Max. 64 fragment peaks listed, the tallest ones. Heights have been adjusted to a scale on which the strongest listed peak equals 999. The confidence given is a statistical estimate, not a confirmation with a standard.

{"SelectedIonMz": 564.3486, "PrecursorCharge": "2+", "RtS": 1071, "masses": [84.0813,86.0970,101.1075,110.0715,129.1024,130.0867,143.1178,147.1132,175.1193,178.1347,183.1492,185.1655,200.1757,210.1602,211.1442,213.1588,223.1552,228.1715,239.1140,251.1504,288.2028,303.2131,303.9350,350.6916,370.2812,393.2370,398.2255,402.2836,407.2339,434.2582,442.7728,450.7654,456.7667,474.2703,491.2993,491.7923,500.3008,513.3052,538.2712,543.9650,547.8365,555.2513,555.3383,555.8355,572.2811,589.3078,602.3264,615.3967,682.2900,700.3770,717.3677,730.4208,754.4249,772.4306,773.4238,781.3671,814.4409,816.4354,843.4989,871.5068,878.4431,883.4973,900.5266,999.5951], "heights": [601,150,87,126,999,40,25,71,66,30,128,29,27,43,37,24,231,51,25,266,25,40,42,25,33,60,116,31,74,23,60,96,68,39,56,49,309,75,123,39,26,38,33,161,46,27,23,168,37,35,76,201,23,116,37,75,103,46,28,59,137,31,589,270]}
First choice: KVGIDNVVRK
Certainty: 0.99
Formula: C49H90N16O14; Protein match: Titin (Ttn, A2ASS6); Neutral mass: 1126.683 Da; Residues whose order the peaks leave open: N6-V7
Matched peaks:
| m/z | ion |
|---|---|
| 147.1132 | y1 |
| 303.2131 | y2 |
| 402.2836 | y3 |
| 615.3967 | y5 |
| 730.4208 | y6 |
| 843.4989 | y7 |
| 900.5266 | y8 |
| 450.7654 | y8++ |
| 999.5951 | y9 |
| 500.3008 | y9++ |
| 228.1715 | b2 |
| 513.3052 | b5 |
| 491.2993 | b9++ |
| 129.1024 | y1-H2O |
| 130.0867 | y1-NH3 |
| 883.4973 | y8-NH3 |
| 491.7923 | y9-NH3++ |
| 210.1602 | b2-H2O |
| 211.1442 | b2-NH3 |
| 101.1075 | a1 |
| 200.1757 | a2 |
| 555.3383 | p-H2O++ |
| 555.8355 | p-NH3++ |
| 84.0813 | imm. K-NH3 |
| 86.0970 | imm. L/I |

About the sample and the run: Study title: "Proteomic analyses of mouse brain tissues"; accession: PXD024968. Taxonomy: Mus musculus. Tissue proteins run briefly into an SDS-PAGE gel, single band excised, trypsin digested; label-free shotgun LC-MS/MS on a Q Exactive HF; Mascot search against mouse SwissProt. Protease for the digest: trypsin. Mass spectrometer Q Exactive HF, fragmentation HCD.